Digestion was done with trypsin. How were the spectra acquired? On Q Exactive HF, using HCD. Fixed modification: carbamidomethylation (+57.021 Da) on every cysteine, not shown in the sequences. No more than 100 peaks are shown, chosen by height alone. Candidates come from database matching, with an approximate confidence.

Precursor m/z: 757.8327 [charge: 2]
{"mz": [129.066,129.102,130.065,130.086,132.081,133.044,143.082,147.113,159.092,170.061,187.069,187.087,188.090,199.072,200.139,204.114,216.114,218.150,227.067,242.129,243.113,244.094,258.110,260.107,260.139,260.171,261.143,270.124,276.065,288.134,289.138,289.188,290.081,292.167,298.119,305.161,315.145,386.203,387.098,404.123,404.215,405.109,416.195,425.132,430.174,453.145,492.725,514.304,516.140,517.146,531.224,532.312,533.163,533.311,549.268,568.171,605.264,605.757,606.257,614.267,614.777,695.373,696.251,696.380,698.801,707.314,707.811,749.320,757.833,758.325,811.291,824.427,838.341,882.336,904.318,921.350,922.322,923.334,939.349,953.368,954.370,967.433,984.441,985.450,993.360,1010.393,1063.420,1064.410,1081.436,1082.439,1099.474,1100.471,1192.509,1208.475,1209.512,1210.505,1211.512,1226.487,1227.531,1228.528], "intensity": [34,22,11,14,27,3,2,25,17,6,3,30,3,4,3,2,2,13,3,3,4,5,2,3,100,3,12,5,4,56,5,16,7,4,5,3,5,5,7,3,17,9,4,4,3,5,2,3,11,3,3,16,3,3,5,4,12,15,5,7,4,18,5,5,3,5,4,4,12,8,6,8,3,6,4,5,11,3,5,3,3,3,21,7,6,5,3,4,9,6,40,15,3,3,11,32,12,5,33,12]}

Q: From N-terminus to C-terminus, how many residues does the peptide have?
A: A total of 12 residues.

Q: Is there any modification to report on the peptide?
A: No.

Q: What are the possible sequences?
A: TWQDCEYKDAAK
How sure: 99%
Alternative assignments: none

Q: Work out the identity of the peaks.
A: 129.10 y1-H2O | 130.09 y1-NH3 | 133.04 C(cam) immonium | 143.08 int(AA) | 147.11 y1 | 159.09 W immonium | 200.14 y2-H2O | 218.15 y2 | 244.09 int(QD) | 258.11 int(DAA) | 260.14 a2 | 261.14 a2 iso1 | 270.12 b2-H2O | 276.07 int(DC) | 288.13 b2 | 289.14 b2 iso1 | 289.19 y3 | 290.08 int(CE) | 292.17 int(YK) | 315.15 int(WQ) | 386.20 y4-H2O | 387.10 int(DCE-H2O) | 404.12 int(QDC) | 404.22 y4 | 405.11 int(DCE) | 416.20 b3 | 430.17 int(WQD) | 453.15 int(CEY) | 492.73 y8++ | 514.30 y5-H2O | 531.22 b4 | 532.31 y5 | 533.16 int(QDCE) | 533.31 y5 iso1 | 568.17 int(DCEY) | 605.26 y10-H2O++ | 605.76 y10-NH3++ | 606.26 y10-NH3++ iso1 | 614.27 y10++ | 695.37 y6 | 696.38 y6 iso1 | 698.80 y11-NH3++ | 707.31 y11++ | 707.81 y11++ iso1 | 749.32 parent-NH3++ | 757.83 parent++ | 824.43 y7 | 967.43 y8-NH3 | 984.44 y8 | 985.45 y8 iso1 | 1099.47 y9 | 1100.47 y9 iso1 | 1208.48 b9-H2O | 1209.51 y10-H2O | 1210.51 y10-NH3 | 1211.51 y10-NH3 iso1 | 1226.49 b9 | 1227.53 y10 | 1228.53 y10 iso1